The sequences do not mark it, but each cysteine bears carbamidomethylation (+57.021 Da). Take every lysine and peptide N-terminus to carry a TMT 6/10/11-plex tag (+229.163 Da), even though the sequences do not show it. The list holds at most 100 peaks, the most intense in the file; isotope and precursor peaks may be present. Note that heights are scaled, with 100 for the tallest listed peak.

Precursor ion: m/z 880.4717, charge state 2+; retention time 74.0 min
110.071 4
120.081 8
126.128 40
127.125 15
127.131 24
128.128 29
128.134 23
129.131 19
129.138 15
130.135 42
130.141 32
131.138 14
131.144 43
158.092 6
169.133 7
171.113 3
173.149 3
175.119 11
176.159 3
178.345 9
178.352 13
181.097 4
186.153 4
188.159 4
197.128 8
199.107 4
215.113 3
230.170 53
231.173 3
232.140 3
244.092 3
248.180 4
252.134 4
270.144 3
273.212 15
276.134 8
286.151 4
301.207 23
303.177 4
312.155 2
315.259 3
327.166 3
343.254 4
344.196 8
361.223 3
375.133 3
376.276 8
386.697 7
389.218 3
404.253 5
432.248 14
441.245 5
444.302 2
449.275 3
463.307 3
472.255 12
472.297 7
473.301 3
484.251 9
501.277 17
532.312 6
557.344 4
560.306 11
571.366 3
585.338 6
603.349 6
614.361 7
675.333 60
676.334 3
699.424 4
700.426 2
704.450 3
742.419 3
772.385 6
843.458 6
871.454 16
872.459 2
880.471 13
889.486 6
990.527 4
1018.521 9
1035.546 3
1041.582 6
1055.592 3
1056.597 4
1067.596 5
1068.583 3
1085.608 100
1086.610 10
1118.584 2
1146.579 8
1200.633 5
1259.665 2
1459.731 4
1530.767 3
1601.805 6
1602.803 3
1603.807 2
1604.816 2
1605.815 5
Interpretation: AMQDPVFQLPTAGR
Certainty: 0.99
Other candidates: none close
Chemical formula: C75[13C]4H127N20[15N]O22S
Theoretical neutral mass: 1758.9290 Da
Bond coverage: 12 of 13
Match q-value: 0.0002
Source protein: Golgin subfamily A member 1 (GOLGA1, Q92805)
Protein positions: 592-605
Organism: Homo sapiens
Observed mass: 1758.929 Da
Order not fixed by the main ion series: P10-T11
Peak labels: 120.08 [Imm-F] | 126.13 [tag reporter] | 127.13 [tag reporter] | 127.13 [tag reporter] | 128.13 [tag reporter] | 128.13 [tag reporter] | 129.13 [tag reporter] | 129.14 [tag reporter] | 130.14 [tag reporter] | 130.14 [tag reporter] | 131.14 [tag reporter] | 131.14 [tag reporter] | 158.09 [y1-NH3+] | 169.13 [internal-PV-CO] | 171.11 [internal-PT-CO] | 175.12 [y1+] | 181.10 [internal-PT-H2O] | 197.13 [internal-PV] | 199.11 [internal-PT] | 215.11 [y2-NH3+] | 230.17 [intact tag] | 231.17 [intact tag iso1] | 232.14 [y2+] | 244.09 [internal-QD] | 252.13 [internal-PTA-H2O] | 270.14 [internal-PTA] | 273.21 [a1+] | 276.13 [internal-FQ] | 286.15 [y3-NH3+] | 301.21 [b1+] | 303.18 [y3+] | 312.16 [internal-DPV] | 327.17 [internal-PTAG] | 344.20 [internal-PVF] | 375.13 [internal-MQD] | 389.22 [internal-FQL] | 404.25 [a2+] | 432.25 [b2+] | 472.26 [internal-PVFQ] | 484.25 [y5-NH3+] | 501.28 [y5+] | 532.31 [a3+] | 560.31 [b3+] | 585.34 [internal-PVFQL] | 614.36 [y6+] | 675.33 [b4+] | 676.33 [b4+ iso1] | 742.42 [y7+] | 772.39 [b5+] | 843.46 [a6+] | 871.45 [b6+] | 872.46 [b6+ iso1] | 880.47 [precursor++] | 889.49 [y8+] | 990.53 [a7+] | 1018.52 [b7+] | 1067.60 [y10-H2O+] | 1068.58 [y10-NH3+] | 1085.61 [y10+] | 1086.61 [y10+ iso1] | 1118.58 [a8+] | 1146.58 [b8+] | 1200.63 [y11+] | 1259.67 [b9+] | 1459.73 [y13+]

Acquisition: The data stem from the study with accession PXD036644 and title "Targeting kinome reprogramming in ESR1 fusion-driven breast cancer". The study's record names Homo sapiens and Mus musculus. Recorded for this sample: material: patient-derived xenograft tumor; clinical group: ER-positive breast cancer; fraction: 05. Cleaved with trypsin. Acquisition: HCD on LTQ Orbitrap.